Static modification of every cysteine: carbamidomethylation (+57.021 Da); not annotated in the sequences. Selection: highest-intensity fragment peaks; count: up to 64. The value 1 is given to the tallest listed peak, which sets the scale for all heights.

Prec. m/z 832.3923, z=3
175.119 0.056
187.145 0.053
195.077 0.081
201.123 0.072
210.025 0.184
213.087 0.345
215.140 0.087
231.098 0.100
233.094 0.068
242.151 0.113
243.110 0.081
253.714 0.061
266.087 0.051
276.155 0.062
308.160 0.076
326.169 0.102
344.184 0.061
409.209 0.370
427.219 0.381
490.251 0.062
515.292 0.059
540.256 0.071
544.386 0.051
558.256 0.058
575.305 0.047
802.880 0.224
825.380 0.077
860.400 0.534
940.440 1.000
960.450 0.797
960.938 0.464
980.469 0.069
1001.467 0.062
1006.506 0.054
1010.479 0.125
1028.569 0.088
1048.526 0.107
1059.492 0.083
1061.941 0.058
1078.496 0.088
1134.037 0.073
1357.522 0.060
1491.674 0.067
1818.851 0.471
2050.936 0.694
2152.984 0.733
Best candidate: ETLTMTVDLEDAVHPSHEDVEK (99%)
Elemental formula: C105H167N27O41S
Theoretical neutral mass: 2494.1533 Da
Error: +0.7 ppm
From protein: Hypoxia up-regulated protein 1 (NEMVEDRAFT_v1g172038, A7SM46)
Protein positions: 708-729
Organism: Nematostella vectensis
Neutral mass: 2494.155 Da
Residues the ladder does not order: E1-T2, E10-H14, P15-E18, D19-V20, E21-K22
Fragment matches: y8 (940.440); y17++ (960.450); y18 (2050.936); y15++ (860.400); y16 (1818.851); b4-H2O (427.219); b2-H2O (213.087); y14++ (802.880); b3-H2O (326.169); b2 (231.098); internal-TL (215.140); y9-H2O (1059.492); y7-H2O (825.380); internal-TV (201.123); internal-TM (233.094); y13 (1491.674); y4 (490.251); y2 (276.155); b3 (344.184); b5-H2O (558.256); internal-TL-CO (187.145)

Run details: The sample analysed here came from Nematostella vectensis. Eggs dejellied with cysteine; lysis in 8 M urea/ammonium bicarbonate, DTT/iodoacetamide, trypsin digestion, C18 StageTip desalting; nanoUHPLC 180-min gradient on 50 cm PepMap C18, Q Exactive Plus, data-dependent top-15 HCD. Protease used: trypsin. Fragments with a clear isotope pattern were recalculated as singly charged ions.